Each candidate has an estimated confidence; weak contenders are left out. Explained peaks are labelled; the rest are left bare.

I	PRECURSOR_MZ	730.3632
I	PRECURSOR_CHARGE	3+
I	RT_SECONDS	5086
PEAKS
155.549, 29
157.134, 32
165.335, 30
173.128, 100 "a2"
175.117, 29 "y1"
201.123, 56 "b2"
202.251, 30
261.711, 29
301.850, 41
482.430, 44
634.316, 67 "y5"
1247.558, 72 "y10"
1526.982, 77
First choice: TVTVWELLSSEYFTTEQR - toss-up
Neutral mass: 2188.068 Da

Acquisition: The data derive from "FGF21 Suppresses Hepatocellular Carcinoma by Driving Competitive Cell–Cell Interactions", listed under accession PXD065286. Organism(s): Canis lupus familiaris. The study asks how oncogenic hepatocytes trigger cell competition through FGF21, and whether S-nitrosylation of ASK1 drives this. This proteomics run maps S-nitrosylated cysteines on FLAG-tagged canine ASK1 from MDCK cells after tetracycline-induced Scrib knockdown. Recorded for this sample: strain: MDCK; material: cells; genotype: FLAG-tagged ASK1 stable expression with tetracycline-inducible Scrib shRNA; extract: biotin switch, anti-FLAG immunoprecipitation of ASK1, trypsin digest. Digest: trypsin. The experiment used Q Exactive as its mass spectrometer.